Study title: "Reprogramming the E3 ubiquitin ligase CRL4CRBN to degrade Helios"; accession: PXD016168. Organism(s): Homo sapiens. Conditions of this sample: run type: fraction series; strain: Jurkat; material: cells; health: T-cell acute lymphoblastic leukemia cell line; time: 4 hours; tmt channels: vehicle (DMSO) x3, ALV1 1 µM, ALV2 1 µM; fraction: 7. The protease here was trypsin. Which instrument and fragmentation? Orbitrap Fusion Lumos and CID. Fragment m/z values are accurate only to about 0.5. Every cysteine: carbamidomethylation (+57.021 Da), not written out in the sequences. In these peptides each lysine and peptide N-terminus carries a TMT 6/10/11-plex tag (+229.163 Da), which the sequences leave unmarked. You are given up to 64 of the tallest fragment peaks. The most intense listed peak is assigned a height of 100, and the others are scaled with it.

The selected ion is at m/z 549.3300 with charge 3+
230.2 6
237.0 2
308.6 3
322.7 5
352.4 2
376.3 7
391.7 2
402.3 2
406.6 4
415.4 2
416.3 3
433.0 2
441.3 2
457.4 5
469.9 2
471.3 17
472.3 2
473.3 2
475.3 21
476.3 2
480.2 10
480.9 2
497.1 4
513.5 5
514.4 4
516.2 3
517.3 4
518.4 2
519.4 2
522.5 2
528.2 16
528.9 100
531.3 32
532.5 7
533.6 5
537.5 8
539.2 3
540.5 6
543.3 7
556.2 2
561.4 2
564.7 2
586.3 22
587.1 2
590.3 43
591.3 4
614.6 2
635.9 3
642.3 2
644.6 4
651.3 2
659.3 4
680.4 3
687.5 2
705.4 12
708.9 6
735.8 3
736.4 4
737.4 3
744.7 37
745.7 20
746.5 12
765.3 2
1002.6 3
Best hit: GKPAEN(deam)DVK
Match confidence: 98%
Calculated mass: 1644.9655 Da; Bond coverage: 6 of 8; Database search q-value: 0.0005; Protein's organism: Homo sapiens; Observed mass: 1644.968 Da; Order not shown by the fragments: P3-E5
Peak assignments:
  376.3 y1
  475.3 y2
  590.3 y3
  705.4 y4
  1002.6 y7
  680.4 y8 2+
  644.6 b2
  471.3 b5 2+
  528.9 b6 2+
  586.3 b7 2+
  635.9 b8 2+
  457.4 y2-H2O
  476.3 y2 M+1
  591.3 y3 M+1